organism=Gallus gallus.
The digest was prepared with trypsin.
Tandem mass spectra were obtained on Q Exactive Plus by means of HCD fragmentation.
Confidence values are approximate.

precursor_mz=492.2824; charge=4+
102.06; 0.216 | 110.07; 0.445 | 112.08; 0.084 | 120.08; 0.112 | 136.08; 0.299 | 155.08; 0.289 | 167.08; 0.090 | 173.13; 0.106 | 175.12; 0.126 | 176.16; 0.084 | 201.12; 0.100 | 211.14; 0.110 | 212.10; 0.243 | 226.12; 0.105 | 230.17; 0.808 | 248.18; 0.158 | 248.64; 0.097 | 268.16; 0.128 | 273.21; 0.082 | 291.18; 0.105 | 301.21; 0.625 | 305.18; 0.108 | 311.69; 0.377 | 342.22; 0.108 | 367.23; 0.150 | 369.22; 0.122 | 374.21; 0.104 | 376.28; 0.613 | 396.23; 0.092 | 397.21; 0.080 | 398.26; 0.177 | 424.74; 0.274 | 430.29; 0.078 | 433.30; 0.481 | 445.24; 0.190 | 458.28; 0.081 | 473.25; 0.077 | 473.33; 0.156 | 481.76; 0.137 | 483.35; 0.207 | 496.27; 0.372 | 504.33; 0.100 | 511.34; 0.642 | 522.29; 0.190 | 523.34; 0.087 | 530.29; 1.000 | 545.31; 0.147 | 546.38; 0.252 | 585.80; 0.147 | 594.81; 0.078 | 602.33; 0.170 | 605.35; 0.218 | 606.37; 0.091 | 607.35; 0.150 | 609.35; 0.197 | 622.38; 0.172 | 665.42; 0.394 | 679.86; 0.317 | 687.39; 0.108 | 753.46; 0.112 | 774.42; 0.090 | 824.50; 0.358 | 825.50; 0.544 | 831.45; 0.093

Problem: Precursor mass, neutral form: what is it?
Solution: In daltons, 1965.100, from (m/z − 1.00728) × 4.

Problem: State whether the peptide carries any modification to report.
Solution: Yes, namely a TMT 6/10/11-plex tag on the N-terminus.

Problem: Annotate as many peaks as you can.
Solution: 102.06 is immonium E, 175.12 is y1, 230.17 is cleaved tag, 268.16 is internal-LPG, 273.21 is a1, 301.21 is b1, 311.69 is y5(2+), 369.22 is y3, 397.21 is internal-PGLE, 398.26 is b2, 424.74 is y7(2+), 473.25 is y8-NH3(2+), 481.76 is y8(2+), 483.35 is a3, 511.34 is b3, 530.29 is y9(2+), 585.80 is y10-H2O(2+), 594.81 is y10(2+), 605.35 is y5-NH3, 607.35 is internal-PLPGLE, 622.38 is y5, 665.42 is b5, 679.86 is y12(2+), 831.45 is y7-NH3

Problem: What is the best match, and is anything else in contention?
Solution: [TMT6plex]-APLPGLEPNPEPRPPR
Confidence: 99%
Other candidates: none

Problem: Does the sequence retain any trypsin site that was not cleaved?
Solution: Zero missed sites.